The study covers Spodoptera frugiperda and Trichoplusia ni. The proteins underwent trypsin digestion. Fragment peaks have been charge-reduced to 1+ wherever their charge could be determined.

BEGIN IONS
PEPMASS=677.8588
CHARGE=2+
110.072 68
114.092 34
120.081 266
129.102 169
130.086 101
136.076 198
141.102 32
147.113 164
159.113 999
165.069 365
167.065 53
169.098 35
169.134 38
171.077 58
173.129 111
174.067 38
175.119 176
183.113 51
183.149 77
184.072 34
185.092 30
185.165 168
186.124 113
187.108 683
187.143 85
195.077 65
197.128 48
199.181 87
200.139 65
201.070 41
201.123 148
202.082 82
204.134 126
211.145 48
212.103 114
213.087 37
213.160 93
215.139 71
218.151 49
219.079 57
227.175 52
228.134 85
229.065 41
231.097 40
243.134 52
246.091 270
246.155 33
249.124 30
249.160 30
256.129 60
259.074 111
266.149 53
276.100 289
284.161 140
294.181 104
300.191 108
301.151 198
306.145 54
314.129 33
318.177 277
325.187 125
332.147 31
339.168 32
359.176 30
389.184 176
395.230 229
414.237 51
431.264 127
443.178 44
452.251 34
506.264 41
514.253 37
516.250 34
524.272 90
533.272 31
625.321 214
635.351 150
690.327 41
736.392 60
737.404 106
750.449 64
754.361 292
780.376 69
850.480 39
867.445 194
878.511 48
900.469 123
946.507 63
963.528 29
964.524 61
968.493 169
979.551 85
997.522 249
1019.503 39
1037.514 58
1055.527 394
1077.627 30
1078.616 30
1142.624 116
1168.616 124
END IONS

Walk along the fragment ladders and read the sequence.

The precursor has m/z 677.8588 and charge 2+, which gives a neutral mass of 1353.703 Da.

y ladder, starting at 19.018 for water plus a proton, read from the C-terminus:
y1 147.113: +128.095 = K
y2 294.181: +147.068 = F
y3 395.230: +101.049 = T
y4 524.272: +129.042 = E
y5 625.321: +101.049 = T
y6 754.361: +129.040 = E
y7 867.445: +113.084 = L/I
y8 968.493: +101.048 = T
y9 1055.527: +87.034 = S
y10 1168.616: +113.089 = L/I
Subtract the last y ion from the whole peptide (MH+): 186.09 = a gap that fits W, or S + V (order open)

Series: b; read from: N-terminus; start: a proton (1.007):
b2 187.108: +186.101 = a gap that fits S + V (order open)
b3 300.191: +113.083 = L/I

Combined: [186.101]LSTLETETFK. These steps give only the mass of each gap. Any L could be I.

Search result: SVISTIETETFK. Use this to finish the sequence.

- SV: calculated 186.100, observed 186.101
Peptide mass: 1353.703 Da (calculated).

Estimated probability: 99%
Annotation: 120.081 imm. F, 129.102 y1-H2O, 130.086 y1-NH3, 147.113 y1, 159.113 a2, 169.098 b2-H2O, 187.108 b2, 294.181 y2, 300.191 b3, 332.147 internal TET, 395.230 y3, 506.264 y4-H2O, 524.272 y4, 625.321 y5, 754.361 y6, 867.445 y7, 968.493 y8, 1037.514 y9-H2O, 1055.527 y9, 1168.616 y10